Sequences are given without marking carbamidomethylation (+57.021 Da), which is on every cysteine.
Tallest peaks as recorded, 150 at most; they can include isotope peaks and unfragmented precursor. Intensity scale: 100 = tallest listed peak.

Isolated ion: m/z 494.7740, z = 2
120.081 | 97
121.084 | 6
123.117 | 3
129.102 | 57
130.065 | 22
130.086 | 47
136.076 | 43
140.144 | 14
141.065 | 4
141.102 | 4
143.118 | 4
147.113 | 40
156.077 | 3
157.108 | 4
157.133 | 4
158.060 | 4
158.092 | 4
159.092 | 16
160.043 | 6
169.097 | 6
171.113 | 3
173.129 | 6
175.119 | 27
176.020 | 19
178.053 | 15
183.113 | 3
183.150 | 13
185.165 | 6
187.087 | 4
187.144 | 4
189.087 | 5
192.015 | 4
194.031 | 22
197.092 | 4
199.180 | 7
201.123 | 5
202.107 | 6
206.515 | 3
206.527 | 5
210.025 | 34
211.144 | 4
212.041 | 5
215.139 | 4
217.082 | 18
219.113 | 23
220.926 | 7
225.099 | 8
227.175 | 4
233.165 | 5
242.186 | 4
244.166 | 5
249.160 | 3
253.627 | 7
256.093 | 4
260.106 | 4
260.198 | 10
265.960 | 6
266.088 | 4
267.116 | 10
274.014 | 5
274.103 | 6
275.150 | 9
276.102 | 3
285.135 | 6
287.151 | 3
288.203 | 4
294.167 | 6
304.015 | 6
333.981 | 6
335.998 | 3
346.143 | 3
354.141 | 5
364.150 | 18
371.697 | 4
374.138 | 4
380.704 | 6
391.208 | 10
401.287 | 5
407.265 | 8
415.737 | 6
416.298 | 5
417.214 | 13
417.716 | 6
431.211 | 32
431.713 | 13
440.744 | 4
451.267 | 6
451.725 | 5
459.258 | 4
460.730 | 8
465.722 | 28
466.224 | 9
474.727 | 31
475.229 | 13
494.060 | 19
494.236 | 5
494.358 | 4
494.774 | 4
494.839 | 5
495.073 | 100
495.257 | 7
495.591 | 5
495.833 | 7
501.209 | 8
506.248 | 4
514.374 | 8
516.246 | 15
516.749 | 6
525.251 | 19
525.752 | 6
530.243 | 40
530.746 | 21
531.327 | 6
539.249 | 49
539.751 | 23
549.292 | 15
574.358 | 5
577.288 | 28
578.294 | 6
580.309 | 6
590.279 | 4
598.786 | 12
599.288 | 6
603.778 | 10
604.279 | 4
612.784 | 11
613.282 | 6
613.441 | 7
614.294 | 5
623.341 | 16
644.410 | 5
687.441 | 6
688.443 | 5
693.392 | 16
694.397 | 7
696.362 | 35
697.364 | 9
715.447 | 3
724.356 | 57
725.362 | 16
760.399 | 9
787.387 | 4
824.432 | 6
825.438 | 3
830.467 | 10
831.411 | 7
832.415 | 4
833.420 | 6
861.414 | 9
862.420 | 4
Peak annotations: 141.065: b_2-H2O+; 157.108: y_1-H2O+; 158.092: y_1-NH3+; 175.119: y_1+; 256.093: b_3-H2O+; 274.103: b_3+; 288.203: y_2+; 415.737: y_7++; 416.298: y_3+; 459.258: y_8++; 494.774: p++; 531.327: y_4+; 644.410: y_5+; 715.447: y_6+; 830.467: y_7+
Suggested sequence: ASDALDKIR
Confidence: highly likely
Modifications: none
Monoisotopic mass: 987.5349 Da
Mass error: -1.5 ppm
Share of listed intensity explained: 6%
Measured neutral mass: 987.533 Da
Specificity: one end was not made by the enzyme

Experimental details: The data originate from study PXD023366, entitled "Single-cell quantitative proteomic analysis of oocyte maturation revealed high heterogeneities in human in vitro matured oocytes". Sample: Homo sapiens. Experimental condition: material: oocyte (single cell); time: germinal vesicle stage; treatment: none (immature). enzyme=trypsin. Mass spectrometer Q Exactive HF, fragmentation HCD.